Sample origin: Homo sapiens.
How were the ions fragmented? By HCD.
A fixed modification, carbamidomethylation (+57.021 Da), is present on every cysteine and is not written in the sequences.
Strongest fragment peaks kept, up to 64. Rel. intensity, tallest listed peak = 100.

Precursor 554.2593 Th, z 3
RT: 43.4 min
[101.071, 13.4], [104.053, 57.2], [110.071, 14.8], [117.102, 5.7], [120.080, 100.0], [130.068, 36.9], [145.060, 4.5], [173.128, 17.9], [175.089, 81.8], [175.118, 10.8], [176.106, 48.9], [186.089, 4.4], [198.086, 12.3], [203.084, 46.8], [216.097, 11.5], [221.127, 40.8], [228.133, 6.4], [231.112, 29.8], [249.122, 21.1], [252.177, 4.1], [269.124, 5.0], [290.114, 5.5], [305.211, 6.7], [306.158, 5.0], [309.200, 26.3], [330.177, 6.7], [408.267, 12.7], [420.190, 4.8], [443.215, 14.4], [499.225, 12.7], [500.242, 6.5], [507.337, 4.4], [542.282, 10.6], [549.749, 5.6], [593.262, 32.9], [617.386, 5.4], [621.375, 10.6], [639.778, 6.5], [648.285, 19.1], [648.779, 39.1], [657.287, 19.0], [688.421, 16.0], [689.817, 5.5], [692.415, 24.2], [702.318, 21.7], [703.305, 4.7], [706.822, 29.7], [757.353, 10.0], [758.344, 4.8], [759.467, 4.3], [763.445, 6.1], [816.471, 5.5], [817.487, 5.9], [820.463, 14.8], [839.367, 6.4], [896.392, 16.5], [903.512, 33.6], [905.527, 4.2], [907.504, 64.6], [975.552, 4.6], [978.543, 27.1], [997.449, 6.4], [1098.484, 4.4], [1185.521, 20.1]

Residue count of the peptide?
14 residues in total.

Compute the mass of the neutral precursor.
The value is 1659.756 Da, the product of (m/z − 1.00728) and 3.

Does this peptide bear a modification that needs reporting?
None.

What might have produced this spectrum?
* FTVQSTTGHCVHMR [confident]

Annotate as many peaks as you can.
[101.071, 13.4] immonium Q, [104.053, 57.2] immonium M, [110.071, 14.8] immonium H, [117.102, 5.7] unassigned, [120.080, 100.0] immonium F, [130.068, 36.9] unassigned, [145.060, 4.5] unassigned, [173.128, 17.9] unassigned, [175.089, 81.8] unassigned, [175.118, 10.8] y1, [176.106, 48.9] unassigned, [186.089, 4.4] unassigned, [198.086, 12.3] int(QS-H2O), [203.084, 46.8] unassigned, [216.097, 11.5] int(QS), [221.127, 40.8] a2, [228.133, 6.4] int(VQ), [231.112, 29.8] b2-H2O, [249.122, 21.1] b2, [252.177, 4.1] unassigned, [269.124, 5.0] unassigned, [290.114, 5.5] unassigned, [305.211, 6.7] unassigned, [306.158, 5.0] y2, [309.200, 26.3] unassigned, [330.177, 6.7] b3-H2O, [408.267, 12.7] unassigned, [420.190, 4.8] y6 2+, [443.215, 14.4] y3, [499.225, 12.7] y8 2+, [500.242, 6.5] unassigned, [507.337, 4.4] unassigned, [542.282, 10.6] y4, [549.749, 5.6] y9 2+, [593.262, 32.9] y10 2+, [617.386, 5.4] unassigned, [621.375, 10.6] unassigned, [639.778, 6.5] unassigned, [648.285, 19.1] y11-H2O 2+, [648.779, 39.1] y11-NH3 2+, [657.287, 19.0] y11 2+, [688.421, 16.0] unassigned, [689.817, 5.5] unassigned, [692.415, 24.2] unassigned, [702.318, 21.7] y5, [703.305, 4.7] unassigned, [706.822, 29.7] y12 2+, [757.353, 10.0] y13 2+, [758.344, 4.8] unassigned, [759.467, 4.3] unassigned, [763.445, 6.1] unassigned, [816.471, 5.5] unassigned, [817.487, 5.9] unassigned, [820.463, 14.8] unassigned, [839.367, 6.4] y6, [896.392, 16.5] y7, [903.512, 33.6] unassigned, [905.527, 4.2] unassigned, [907.504, 64.6] unassigned, [975.552, 4.6] unassigned, [978.543, 27.1] unassigned, [997.449, 6.4] y8, [1098.484, 4.4] y9, [1185.521, 20.1] y10

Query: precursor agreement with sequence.
Computed m/z 554.2609, giving -3.0 ppm error.

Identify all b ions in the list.
b2.